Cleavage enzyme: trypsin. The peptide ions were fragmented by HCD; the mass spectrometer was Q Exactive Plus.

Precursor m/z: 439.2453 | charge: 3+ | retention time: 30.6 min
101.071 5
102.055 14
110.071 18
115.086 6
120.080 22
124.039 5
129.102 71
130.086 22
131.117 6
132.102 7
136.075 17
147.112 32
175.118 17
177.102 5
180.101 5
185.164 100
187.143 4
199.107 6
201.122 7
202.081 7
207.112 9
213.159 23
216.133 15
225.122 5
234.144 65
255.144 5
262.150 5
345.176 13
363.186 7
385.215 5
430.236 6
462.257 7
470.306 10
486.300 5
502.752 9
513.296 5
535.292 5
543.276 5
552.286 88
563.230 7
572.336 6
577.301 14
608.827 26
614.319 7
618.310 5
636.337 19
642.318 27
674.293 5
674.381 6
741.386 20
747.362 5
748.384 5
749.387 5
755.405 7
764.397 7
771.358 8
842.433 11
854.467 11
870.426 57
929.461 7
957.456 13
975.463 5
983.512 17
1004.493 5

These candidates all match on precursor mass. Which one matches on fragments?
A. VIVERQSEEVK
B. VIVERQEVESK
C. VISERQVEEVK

The answer is B. b and y ion matches: 6 for A, 10 for B and 4 for C.

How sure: 99%
Matched peaks: 185.164 a2, 552.286 y9++, 129.102 y1-H2O, 234.144 y2, 147.112 y1, 608.827 y10++, 213.159 b2, 130.086 y1-NH3, 216.133 y2-H2O, 102.055 imm. E, 345.176 y3-H2O, 854.467 b7, 502.752 y8++, 462.257 y4, 363.186 y3, 385.215 VER internal, 101.071 imm. Q, 543.276 y9-H2O++, 1004.493 y8